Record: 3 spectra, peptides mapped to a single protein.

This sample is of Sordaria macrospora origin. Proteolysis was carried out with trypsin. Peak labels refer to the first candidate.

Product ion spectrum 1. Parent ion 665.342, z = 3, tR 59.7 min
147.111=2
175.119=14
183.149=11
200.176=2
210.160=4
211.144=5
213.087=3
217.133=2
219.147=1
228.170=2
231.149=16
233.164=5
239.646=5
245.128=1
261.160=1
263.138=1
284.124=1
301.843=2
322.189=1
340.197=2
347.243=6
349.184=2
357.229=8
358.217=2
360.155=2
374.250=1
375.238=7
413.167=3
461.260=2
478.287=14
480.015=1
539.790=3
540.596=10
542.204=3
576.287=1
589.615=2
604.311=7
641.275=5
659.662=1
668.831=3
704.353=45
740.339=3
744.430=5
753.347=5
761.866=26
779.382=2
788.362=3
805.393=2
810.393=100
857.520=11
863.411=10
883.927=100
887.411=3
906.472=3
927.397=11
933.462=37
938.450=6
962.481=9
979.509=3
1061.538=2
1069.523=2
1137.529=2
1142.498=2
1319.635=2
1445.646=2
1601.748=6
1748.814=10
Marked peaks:
175.119	y1
478.287	y3
239.646	y3^2+
779.382	y5
979.509	y7
539.790	y8^2+
604.311	y9^2+
668.831	y10^2+
704.353	y11^2+
761.866	y12^2+
810.393	y13^2+
540.596	y13^3+
883.927	y14^2+
589.615	y14^3+
933.462	y15^2+
228.170	b2
375.238	b3
461.260	y3-17
576.287	y4-17
863.411	y6-17
962.481	y7-17
1061.538	y8-17
1319.635	y10-17
753.347	y12-17^2+
1601.748	y13-18
1748.814	y14-18
210.160	b2-18
211.144	b2-17
357.229	b3-18
358.217	b3-17
200.176	a2
347.243	a3
659.662	parent-17^3+
213.087	internal-PD
217.133	internal-FP-28
245.128	internal-FP
284.124	internal-PDA
360.155	internal-FPD
413.167	internal-PDAE
542.204	internal-PDAEE
641.275	internal-PDAEEV
Best candidate: KVFPDAEEVVTWDFRR (confidence 99%)

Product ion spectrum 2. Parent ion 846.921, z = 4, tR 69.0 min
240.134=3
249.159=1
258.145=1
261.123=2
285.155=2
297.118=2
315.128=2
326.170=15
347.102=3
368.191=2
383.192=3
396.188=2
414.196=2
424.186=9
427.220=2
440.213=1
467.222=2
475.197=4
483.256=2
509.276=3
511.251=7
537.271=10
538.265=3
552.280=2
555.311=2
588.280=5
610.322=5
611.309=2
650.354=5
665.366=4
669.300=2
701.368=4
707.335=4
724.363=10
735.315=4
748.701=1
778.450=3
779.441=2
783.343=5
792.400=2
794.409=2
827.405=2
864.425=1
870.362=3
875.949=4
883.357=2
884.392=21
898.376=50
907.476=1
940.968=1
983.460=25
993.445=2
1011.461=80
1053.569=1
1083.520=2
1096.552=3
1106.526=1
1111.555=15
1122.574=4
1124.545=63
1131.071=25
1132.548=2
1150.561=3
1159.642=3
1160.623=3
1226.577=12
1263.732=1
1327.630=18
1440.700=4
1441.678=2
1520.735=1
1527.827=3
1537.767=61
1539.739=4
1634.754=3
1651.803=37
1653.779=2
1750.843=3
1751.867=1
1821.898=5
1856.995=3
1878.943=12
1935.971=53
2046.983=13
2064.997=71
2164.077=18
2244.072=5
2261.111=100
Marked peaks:
467.222	y3
538.265	y4
669.300	y5
783.343	y6
884.392	y7
983.460	y8
1111.555	y9
1226.577	y10
1327.630	y11
1440.700	y12
1537.767	y13
1651.803	y14
875.949	y15^2+
1821.898	y16
1878.943	y17
1935.971	y18
2064.997	y19
2164.077	y20
2261.111	y21
1131.071	y21^2+
347.102	b3
475.197	b4
735.315	b6
898.376	b7
1011.461	b8
1124.545	b9
611.309	b10^2+
261.123	y4-17^2+
1520.735	y13-17
1634.754	y14-17
2046.983	y19-18
2244.072	y21-17
1122.574	y21-17^2+
993.445	b8-18
1106.526	b9-18
1096.552	a9
240.134	internal-EK-18
258.145	internal-EK
285.155	internal-AVN
315.128	internal-EGGA
326.170	internal-PVE
383.192	internal-PVEG
424.186	internal-PYY
427.220	internal-PLTD
440.213	internal-PVEGG
511.251	internal-PVEGGA
537.271	internal-PYYI
552.280	internal-KPYY
555.311	internal-PLTDK
650.354	internal-PYYII
Best candidate: GC(cam)EKPYYIIPVEGGAVNPLTDKVTNMAYER (confidence 99%)

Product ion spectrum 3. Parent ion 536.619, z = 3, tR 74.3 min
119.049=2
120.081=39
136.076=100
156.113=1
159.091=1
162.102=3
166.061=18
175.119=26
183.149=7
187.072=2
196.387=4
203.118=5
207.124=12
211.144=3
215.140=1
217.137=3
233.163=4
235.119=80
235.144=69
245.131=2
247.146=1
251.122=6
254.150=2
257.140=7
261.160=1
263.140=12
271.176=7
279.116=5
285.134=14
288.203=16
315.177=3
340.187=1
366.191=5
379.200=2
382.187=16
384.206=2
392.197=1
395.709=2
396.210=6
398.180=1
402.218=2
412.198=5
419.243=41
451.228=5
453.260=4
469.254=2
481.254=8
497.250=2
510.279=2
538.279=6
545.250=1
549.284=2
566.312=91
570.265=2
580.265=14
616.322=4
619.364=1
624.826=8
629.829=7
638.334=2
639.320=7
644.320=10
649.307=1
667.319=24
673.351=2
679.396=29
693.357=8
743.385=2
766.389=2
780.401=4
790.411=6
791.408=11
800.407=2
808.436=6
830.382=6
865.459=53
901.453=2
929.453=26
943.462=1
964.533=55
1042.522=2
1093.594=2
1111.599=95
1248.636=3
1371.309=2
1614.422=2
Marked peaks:
175.119	y1
288.203	y2
419.243	y3
566.312	y4
679.396	y5
808.436	y6
865.459	y7
964.533	y8
1111.599	y9
624.826	y10^2+
673.351	y11^2+
263.140	b2
497.250	b4
644.320	b5
743.385	b6
800.407	b7
929.453	b8
1042.522	b9
271.176	y2-17
402.218	y3-17
549.284	y4-17
791.408	y6-17
396.210	y6-17^2+
1093.594	y9-18
616.322	y10-17^2+
245.131	b2-18
235.144	a2
469.254	a4
901.453	a8
187.072	internal-GE
207.124	internal-PH-28
233.163	internal-IF-28
235.119	internal-PH
247.146	internal-FV
251.122	internal-FM-28
257.140	internal-HF-28
261.160	internal-IF
279.116	internal-FM
285.134	internal-HF
382.187	internal-PHF
392.197	internal-IFM
398.180	internal-YPH
481.254	internal-PHFV
538.279	internal-PHFVG
545.250	internal-YPHF
667.319	internal-PHFVGE
120.081	F immonium
136.076	Y immonium
Best candidate: VYPHFVGEIFMLR (confidence 99%)

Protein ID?
Methyltransferase (SMACR_07006, A0A8S8ZRQ7).

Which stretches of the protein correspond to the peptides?
GCEKPYYIIPVEGGAVNPLTDKVTNMAYER (56-85), KVFPDAEEVVTWDFRR (138-153), VYPHFVGEIFMLR (256-268).

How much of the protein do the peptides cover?
59 of the 336 residues, or 18%.